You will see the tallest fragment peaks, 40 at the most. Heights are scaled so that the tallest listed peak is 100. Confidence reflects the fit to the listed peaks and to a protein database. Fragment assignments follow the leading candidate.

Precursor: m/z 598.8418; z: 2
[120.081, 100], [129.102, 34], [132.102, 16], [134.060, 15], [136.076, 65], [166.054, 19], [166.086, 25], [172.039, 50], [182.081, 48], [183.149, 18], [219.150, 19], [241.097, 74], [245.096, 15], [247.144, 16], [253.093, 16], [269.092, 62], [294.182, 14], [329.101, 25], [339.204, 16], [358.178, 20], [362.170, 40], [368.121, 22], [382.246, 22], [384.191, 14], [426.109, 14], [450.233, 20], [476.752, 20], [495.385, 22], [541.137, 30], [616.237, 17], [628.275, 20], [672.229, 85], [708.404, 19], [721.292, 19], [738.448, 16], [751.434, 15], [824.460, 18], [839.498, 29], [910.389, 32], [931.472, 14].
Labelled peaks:
  132.102 y1 +L
  382.246 y3 +HL
  738.448 y7
  839.498 y8 +T
  245.096 b2 +M(ox)P
  358.178 b3 +L
  476.752 b9^2+
  294.182 b3-CH4SO
  751.434 b8-CH4SO
ID: M(ox)PLTAVSVHLL
Match probability: 0.90
Not ruled out: none in contention
Modifications: oxidation on M1; Chemical formula: C54H93N13O15S; Theoretical neutral mass: 1195.6635 Da; Precursor error: +4.6 ppm; Share of listed intensity explained: 14%; Cleavages seen: 6 of 10; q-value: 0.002; Neutral mass: 1195.669 Da

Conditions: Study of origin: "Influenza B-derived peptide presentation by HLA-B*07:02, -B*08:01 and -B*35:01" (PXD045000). This sample is of Homo sapiens origin. Conditions of this sample: strain: C1R.B*35:01; material: B-lymphoblastoid cells; genotype: transfected with HLA-B*35:01; treatment: uninfected; extract: HLA class I peptides immunopurified with W6/32 antibody; fraction: pool 7. Note that the peptides were measured with no protease digestion. The data come from Q Exactive.